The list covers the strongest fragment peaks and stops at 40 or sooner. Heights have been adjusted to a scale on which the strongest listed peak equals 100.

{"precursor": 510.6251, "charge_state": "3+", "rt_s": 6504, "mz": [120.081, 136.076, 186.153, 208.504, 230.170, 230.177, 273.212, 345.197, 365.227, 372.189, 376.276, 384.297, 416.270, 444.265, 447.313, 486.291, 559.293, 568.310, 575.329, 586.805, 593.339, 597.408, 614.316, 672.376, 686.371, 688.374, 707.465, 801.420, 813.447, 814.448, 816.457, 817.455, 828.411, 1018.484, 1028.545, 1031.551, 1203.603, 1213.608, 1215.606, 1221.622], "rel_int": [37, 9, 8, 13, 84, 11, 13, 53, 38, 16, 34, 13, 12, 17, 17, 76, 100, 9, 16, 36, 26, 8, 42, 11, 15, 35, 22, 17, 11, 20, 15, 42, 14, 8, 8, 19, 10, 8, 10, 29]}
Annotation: 376.28: y1 +K[TMT6plex]; 447.31: y2 +A; 707.47: y4 +FL; 486.29: y6^2+ +LE[Cation:Na]; 593.34: y8^2+ +VD; 345.20: b1 +[TMT6plex]-D; 444.27: b2 +V; 559.29: b3 +D; 672.38: b4 +L; 416.27: a2; 120.08: immonium F; 230.17: intact tag
Ranking:
#1 [TMT6plex]-DVDLEFLAK[TMT6plex] plus a sodium ion in place of a proton (+21.982 Da), site not determined, 90%
Organism: Homo sapiens

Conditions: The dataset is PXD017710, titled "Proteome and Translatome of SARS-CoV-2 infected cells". The sample under study is from Homo sapiens. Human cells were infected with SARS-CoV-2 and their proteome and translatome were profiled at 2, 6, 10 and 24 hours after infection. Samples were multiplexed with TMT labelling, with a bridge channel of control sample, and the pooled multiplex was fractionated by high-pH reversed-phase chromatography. Conditions of this sample: run type: fraction series; material: cells; fraction: 4. For digestion, trypsin was used. For these measurements the instrument was Q Exactive HF and fragmentation was done by HCD.